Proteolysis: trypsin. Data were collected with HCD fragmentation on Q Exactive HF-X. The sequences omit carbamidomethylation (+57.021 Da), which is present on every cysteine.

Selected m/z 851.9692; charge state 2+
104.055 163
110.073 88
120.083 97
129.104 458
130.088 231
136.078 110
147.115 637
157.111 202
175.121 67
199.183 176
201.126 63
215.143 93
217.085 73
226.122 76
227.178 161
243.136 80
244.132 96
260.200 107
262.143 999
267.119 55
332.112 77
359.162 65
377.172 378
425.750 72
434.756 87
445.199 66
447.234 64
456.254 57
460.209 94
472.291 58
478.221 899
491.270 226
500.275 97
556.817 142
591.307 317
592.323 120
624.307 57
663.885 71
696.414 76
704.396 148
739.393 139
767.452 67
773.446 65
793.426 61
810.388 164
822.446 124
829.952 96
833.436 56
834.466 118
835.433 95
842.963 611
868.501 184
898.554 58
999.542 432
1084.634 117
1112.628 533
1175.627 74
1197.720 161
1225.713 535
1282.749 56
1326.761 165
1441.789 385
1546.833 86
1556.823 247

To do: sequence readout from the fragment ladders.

The uncharged mass of the precursor at m/z 851.9692 (2+) is 1701.924 Da.

From the C-terminus, the y series, with water plus one proton (19.018) as its origin:
y1 147.115: +128.097 = K
y2 262.143: +115.028 = D
y3 377.172: +115.029 = D
y4 478.221: +101.049 = T
y5 591.307: +113.086 = L/I
y6 704.396: +113.089 = L/I
y7 835.433: +131.037 = M
What remains between the final y ion and the whole peptide (MH+)? 867.50 = a gap (residues unknown)

b-ion ladder, read starting at the N-terminus, from a single proton (1.007):
b ion 696.414: +695.407 = a gap (residues unknown)
b ion 767.452: +71.038 = A
b ion 868.501: +101.049 = T
b ion 999.542: +131.041 = M
b ion 1112.628: +113.086 = L/I
b ion 1225.713: +113.085 = L/I
b ion 1326.761: +101.048 = T
b ion 1441.789: +115.028 = D
b ion 1556.823: +115.034 = D
From the last b ion to the whole peptide (MH+, less water): 128.10 = K

These singly charged ions give only part of the sequence: <695.407>ATMLLTDDK. I and L are not distinguished.

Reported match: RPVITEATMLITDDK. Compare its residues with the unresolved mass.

695.407: RPVITE, 695.397 by calculation
The peptide's calculated mass is 1701.897 Da.

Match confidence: 0.99
Peak labels: Imm-M at 104.055, y1-H2O at 129.104, y1-NH3 at 130.088, y1 at 147.115, LI-CO internal at 199.183, IT internal at 215.143, TD internal at 217.085, LI internal at 227.178, y2-H2O at 244.132, y2 at 262.143, TDD internal at 332.112, y3-H2O at 359.162, y3 at 377.172, b8-H2O²⁺ at 425.750, b8²⁺ at 434.756, ITDD internal at 445.199, y4-H2O at 460.209, y4 at 478.221, b9-H2O²⁺ at 491.270, b9²⁺ at 500.275, b10²⁺ at 556.817, y5 at 591.307, b12²⁺ at 663.885, b6 at 696.414, y6 at 704.396, b7 at 767.452, y7 at 835.433, prec-H2O²⁺ at 842.963, b8 at 868.501, b9 at 999.542, a10 at 1084.634, b10 at 1112.628, a11 at 1197.720, b11 at 1225.713, b12 at 1326.761, b13 at 1441.789, y14 at 1546.833, b14 at 1556.823